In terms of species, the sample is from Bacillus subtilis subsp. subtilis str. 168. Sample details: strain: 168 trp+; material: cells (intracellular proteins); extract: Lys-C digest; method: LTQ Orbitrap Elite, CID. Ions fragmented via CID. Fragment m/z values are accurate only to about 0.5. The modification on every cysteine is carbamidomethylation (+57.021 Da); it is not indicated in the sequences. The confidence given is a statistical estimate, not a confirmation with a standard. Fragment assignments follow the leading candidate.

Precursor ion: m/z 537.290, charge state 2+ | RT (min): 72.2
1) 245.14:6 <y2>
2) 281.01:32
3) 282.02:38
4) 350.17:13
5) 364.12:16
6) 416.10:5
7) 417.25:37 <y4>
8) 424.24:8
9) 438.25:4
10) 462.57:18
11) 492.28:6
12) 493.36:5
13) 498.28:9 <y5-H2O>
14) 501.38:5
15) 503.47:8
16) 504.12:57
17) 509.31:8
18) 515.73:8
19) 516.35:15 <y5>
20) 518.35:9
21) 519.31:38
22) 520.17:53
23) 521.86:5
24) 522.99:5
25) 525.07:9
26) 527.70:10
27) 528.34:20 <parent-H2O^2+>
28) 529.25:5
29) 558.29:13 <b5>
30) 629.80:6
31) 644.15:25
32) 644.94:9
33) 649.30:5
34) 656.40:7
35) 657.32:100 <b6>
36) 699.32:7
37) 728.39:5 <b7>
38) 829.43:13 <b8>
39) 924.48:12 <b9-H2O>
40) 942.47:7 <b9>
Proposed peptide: DVEDVVATIL
Confidence: high
Lower-ranked matches: none
Modified residues: none
Elemental formula: C47H80N10O18
Theoretical neutral mass: 1072.5652 Da
Bonds covered: 5 of 9
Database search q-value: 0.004
Protein: Fructose-1,6-bisphosphatase class 2 (glpX, Q03224)
Residues: 153-162
Observed mass: 1072.565 Da
Specificity: one end was not made by the enzyme
Order not fixed by the main ion series: D1-V5